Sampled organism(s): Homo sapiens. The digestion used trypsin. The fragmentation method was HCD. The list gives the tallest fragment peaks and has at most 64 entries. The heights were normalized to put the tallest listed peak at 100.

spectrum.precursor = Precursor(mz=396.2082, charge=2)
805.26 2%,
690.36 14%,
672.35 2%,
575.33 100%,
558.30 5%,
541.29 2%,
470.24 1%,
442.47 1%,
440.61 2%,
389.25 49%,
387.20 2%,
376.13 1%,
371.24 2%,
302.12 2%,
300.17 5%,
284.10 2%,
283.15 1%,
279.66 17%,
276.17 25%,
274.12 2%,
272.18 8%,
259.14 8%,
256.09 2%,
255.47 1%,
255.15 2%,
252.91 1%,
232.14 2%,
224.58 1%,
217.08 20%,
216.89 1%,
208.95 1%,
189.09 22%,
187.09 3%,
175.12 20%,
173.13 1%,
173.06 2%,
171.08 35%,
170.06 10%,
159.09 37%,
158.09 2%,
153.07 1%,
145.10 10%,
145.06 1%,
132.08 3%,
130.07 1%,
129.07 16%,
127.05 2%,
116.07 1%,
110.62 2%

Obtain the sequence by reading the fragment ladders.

The precursor ion (m/z 396.2082, charge 2+) has a neutral mass of 790.402 Da.

y series from the C-terminal end, starting value H2O + H+ (19.018):
y1 175.12: +156.10 = R
y2 276.17: +101.05 = T
y3 389.25: +113.08 = L/I
y4 575.33: +186.08 = W
y5 690.36: +115.03 = D
Gap from the last y ion to MH+: 101.05 = T

Match: TDWITR, calculated mass 790.397 Da. These steps cannot tell L from I.

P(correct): 99%
Marked peaks:
y4	575.33
y3	389.25
imm W	159.09
y2	276.17
a2	189.09
b2	217.08
y1	175.12
y4-NH3^2	279.66
y5	690.36
y2-NH3	259.14
int(WI-CO)	272.18
y4-NH3	558.30
int(WI)	300.17
y3-H2O	371.24
y5-H2O	672.35
y1-NH3	158.09
int(DW-CO)	274.12
precursor-H2O^2	387.20
int(DW)	302.12